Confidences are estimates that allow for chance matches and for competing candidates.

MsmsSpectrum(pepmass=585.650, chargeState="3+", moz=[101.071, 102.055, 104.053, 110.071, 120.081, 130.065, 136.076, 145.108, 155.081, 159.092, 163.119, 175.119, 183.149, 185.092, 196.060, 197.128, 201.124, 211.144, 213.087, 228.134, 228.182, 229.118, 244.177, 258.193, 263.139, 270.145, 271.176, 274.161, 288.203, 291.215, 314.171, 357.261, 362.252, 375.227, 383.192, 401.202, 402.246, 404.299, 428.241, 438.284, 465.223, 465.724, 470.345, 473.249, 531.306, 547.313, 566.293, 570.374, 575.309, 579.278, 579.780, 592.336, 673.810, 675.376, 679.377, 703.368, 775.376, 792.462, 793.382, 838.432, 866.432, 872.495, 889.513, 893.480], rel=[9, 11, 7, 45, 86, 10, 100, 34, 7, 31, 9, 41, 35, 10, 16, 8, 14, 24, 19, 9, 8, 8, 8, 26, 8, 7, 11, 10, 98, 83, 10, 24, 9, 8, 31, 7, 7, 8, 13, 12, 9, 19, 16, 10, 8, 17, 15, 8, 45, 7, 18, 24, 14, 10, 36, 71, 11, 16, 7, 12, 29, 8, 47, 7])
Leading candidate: (itraq4)-PWFQYPIIYDIR
Confidence in the match: almost certain
Modified residues: an iTRAQ 4-plex tag on the N-terminus; Formula: C85[13C]3H123N18[15N]O19; Calculated monoisotopic mass: 1753.9314 Da; Matched intensity: 59%; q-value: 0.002; Protein: Prohibitin-2 (Phb2, O35129); Location: 73-84; Protein's organism: Mus musculus; Precursor neutral mass: 1753.928 Da; Cleavage: one end was not made by the enzyme; Order taken from the database: P1-W2, Y9-D10
Peak assignments: 175.119: y1 +R, 288.203: y2 +I, 566.293: y4 +YD, 679.377: y5 +I, 792.462: y6 +I, 889.513: y7 +P, 428.241: b2 +(itraq4)-PW, 575.309: b3 +F, 703.368: b4 +Q, 866.432: b5 +Y, 271.176: y2-NH3, 872.495: y7-NH3, 547.313: a3, 675.376: a4, 838.432: a5, 183.149: int(PI-CO), 201.124: int(DI-CO), 211.144: int(PI), 229.118: int(DI), 101.071: Q immonium, 120.081: F immonium, 136.076: Y immonium, 159.092: W immonium, 145.108: intact tag

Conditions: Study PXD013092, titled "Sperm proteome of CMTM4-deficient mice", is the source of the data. Sample source (organism): Mus musculus. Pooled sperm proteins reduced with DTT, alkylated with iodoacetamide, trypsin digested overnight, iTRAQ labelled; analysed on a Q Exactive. The sample: material: sperm; itraq mix: Cmtm4 knockout and wild type. The proteins had been digested by trypsin. The instrument was Q Exactive.